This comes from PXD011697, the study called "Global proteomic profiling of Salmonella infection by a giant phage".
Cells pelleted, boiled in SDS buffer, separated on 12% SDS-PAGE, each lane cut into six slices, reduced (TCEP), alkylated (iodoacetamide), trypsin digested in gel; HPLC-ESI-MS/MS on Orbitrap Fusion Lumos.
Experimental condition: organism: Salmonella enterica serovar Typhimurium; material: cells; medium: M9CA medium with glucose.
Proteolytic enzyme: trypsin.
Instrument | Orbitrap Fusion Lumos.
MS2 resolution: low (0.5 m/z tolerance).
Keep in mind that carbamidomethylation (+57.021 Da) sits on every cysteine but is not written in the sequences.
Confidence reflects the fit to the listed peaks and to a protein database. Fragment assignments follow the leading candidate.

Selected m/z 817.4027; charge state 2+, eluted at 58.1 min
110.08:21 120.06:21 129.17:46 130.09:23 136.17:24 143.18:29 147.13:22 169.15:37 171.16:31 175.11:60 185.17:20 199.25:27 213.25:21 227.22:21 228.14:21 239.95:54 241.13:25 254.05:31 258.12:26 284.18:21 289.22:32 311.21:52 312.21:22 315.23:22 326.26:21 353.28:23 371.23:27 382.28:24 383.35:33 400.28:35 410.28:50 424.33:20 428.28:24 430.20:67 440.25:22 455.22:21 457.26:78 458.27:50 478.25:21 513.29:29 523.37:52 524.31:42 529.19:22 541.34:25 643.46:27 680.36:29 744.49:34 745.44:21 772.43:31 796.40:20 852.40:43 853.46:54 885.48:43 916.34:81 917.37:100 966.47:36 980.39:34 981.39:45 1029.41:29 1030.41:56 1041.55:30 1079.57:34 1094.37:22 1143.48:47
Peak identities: 175.11 y1; 289.22 y3; 457.26 y5; 980.39 y10; 171.16 b2; 428.28 b5; 541.34 b6; 1030.41 b11; 440.25 y5-NH3; 311.21 b4-H2O; 410.28 b5-H2O; 523.37 b6-H2O; 143.18 a2; 513.29 a6
Interpretation: GLGTVLIGDM(ox)GM(ox)PAGGR (confidence 99%)
PTMs: oxidation on M10 and oxidation on M12 | Molecular formula: C67H116N20O23S2 | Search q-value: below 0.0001